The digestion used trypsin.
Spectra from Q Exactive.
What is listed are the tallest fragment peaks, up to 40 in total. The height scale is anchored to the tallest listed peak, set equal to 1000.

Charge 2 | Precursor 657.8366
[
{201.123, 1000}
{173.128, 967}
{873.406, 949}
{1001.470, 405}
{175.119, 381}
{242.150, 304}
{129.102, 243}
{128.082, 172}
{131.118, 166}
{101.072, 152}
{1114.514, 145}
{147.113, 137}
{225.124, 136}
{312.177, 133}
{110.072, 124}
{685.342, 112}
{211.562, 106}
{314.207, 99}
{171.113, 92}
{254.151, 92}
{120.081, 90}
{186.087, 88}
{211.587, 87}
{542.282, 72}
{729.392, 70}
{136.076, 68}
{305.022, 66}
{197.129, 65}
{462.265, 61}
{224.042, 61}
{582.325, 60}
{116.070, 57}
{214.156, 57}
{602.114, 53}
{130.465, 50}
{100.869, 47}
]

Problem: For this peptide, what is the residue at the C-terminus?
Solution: Arginine, R.

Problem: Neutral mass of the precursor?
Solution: Mass (neutral) 1313.659 Da, computed as (m/z − 1.00728) × 2.

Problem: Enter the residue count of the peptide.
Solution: 11 residues long.

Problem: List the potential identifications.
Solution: SLLQGME[Methyl]MVHR (highly likely)

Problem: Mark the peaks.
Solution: imm(Q) = 101.072; imm(H) = 110.072; a2 = 173.128; y1 = 175.119; QG internal = 186.087; b2 = 201.123; LQ-CO internal = 214.156; LQ internal = 242.150; y2 = 312.177; b3 = 314.207; y4 = 542.282; y5 = 685.342; y7 = 873.406; y8 = 1001.470

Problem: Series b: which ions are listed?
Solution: b2 and b3.